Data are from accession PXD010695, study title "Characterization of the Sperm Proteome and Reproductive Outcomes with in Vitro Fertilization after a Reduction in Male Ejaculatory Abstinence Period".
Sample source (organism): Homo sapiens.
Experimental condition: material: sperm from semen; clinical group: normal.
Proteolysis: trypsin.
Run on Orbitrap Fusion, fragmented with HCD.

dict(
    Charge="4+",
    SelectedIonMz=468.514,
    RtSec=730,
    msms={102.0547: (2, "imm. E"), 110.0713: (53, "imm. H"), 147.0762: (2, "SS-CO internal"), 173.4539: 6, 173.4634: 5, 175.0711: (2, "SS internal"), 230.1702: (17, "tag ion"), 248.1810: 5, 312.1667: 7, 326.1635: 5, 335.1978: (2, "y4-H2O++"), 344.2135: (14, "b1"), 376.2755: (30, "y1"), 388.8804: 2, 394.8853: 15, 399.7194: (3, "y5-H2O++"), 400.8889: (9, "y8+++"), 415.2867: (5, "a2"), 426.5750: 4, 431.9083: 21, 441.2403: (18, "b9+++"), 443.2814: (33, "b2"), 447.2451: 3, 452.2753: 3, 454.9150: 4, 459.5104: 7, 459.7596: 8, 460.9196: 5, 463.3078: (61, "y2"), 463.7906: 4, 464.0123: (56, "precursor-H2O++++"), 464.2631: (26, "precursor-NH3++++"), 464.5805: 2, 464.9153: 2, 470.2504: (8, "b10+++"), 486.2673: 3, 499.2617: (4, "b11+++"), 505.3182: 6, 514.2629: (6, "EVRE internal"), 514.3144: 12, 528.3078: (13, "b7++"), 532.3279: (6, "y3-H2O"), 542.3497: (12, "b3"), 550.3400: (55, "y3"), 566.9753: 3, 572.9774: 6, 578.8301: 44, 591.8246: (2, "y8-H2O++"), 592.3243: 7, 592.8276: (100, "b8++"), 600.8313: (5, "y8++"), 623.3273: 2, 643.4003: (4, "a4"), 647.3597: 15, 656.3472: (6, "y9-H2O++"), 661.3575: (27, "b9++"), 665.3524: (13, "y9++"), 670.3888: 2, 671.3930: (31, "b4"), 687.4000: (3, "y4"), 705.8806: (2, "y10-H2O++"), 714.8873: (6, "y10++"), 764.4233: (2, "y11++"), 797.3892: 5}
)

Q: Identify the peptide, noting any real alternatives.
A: [+229.1629]-NVVEVREEHSSK[+229.1629]
Estimated confidence: firm, 99%
Other candidates: none

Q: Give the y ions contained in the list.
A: y1, y2, y3, y4, y8, y9, y10 and y11.

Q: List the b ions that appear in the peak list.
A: b1, b2, b3, b4, b7, b8, b9, b10 and b11.

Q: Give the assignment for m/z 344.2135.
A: The signal at m/z 344.2135 is annotated b1: the first residue (N), charge 1+.